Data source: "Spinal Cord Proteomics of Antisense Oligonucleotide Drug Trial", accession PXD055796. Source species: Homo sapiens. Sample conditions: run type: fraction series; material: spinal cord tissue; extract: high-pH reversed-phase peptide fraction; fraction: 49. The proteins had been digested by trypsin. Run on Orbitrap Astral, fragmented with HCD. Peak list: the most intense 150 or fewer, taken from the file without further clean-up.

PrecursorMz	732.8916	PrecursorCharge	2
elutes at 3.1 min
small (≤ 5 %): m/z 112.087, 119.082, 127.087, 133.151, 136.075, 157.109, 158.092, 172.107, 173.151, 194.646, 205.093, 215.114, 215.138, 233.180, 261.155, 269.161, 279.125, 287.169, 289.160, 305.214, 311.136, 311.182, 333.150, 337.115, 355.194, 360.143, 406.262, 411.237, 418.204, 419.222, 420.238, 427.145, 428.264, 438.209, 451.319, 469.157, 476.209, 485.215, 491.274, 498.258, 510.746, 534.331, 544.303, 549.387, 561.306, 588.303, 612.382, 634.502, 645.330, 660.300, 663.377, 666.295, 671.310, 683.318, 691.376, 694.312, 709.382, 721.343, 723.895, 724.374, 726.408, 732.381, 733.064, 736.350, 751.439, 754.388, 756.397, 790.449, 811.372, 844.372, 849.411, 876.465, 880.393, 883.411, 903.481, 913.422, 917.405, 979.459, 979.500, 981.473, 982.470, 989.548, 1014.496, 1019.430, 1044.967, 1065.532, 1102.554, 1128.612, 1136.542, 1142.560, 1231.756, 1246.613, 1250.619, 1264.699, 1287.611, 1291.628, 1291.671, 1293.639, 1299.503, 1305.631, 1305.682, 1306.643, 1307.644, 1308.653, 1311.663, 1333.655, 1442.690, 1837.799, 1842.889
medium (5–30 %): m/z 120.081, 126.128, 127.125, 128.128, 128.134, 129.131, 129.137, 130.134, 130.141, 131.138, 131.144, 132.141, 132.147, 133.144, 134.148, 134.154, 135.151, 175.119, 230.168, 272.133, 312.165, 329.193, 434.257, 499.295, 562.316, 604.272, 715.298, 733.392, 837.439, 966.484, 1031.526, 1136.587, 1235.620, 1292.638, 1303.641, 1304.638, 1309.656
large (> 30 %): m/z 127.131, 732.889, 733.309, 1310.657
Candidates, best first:
1. [TMTpro]-EQFQEAVPGR [0.99]
Modifications: a TMTpro tag on the N-terminus | Molecular formula: C58[13C]7H102N16[15N]2O20 | Matched intensity: 60% | Backbone bonds with an ion: 8 of 9 | From protein: Gap junction gamma-3 protein (GJC3, Q8NFK1) | Order not shown by the fragments: P8-G9
Peaks accounted for: 112.09 = imm. R-17, 120.08 = imm. F, 126.13 = reporter ion, 127.13 = reporter ion, 127.13 = reporter ion, 128.13 = reporter ion, 128.13 = reporter ion, 129.13 = reporter ion, 129.14 = reporter ion, 130.13 = reporter ion, 130.14 = reporter ion, 131.14 = reporter ion, 131.14 = reporter ion, 132.14 = reporter ion, 132.15 = reporter ion, 133.14 = reporter ion, 133.15 = reporter ion, 134.15 = reporter ion, 134.15 = reporter ion, 135.15 = reporter ion, 157.11 = y1-18, 158.09 = y1-17, 175.12 = y1, 215.11 = y2-17, 305.21 = whole tag, 311.18 = y3-18, 312.17 = y3-17, 329.19 = y3, 406.26 = a1, 411.24 = y4-17, 428.26 = y4, 434.26 = b1, 499.30 = y5, 544.30 = b2-18, 562.32 = b2, 691.38 = b3-18, 709.38 = b3, 723.90 = precursor-18^2, 724.37 = precursor-17^2, 732.89 = precursor^2, 733.39 = precursor^2 13C, 756.40 = y7, 837.44 = b4, 966.48 = b5, 1014.50 = y9-17, 1031.53 = y9, 1136.59 = b7